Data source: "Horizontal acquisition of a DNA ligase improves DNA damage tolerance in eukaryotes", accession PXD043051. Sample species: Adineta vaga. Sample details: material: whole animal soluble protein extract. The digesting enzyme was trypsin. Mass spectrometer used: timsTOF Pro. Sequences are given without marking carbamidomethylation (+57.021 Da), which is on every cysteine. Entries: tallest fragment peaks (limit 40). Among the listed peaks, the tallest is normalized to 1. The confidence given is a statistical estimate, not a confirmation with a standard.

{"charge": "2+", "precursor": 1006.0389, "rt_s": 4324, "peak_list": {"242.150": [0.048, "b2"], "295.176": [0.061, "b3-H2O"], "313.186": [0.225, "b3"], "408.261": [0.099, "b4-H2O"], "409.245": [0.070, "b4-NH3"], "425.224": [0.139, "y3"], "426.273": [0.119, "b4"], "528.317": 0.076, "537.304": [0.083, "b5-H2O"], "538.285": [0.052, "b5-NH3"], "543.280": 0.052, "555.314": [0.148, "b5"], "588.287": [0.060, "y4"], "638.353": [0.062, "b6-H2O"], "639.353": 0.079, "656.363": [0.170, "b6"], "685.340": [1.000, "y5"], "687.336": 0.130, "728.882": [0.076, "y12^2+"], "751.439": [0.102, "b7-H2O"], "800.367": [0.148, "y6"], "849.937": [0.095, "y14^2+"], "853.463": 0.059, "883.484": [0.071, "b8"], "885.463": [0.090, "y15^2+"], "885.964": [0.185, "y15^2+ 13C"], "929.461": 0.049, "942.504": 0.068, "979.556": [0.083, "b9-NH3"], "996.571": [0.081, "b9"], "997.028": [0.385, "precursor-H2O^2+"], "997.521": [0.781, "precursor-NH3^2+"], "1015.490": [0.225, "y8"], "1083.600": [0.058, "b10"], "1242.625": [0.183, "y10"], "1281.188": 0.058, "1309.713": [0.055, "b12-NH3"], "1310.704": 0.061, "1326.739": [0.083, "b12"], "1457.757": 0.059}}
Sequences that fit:
1. QLALETINLSKDPYFMK - 0.99
Modified residues: none
Elemental formula: C92H147N21O27S
Calculated monoisotopic mass: 2010.0496 Da
Bonds covered: 13 of 16
Precursor neutral mass: 2010.063 Da
Residues the ladder does not order: Q1-L2, F15-K17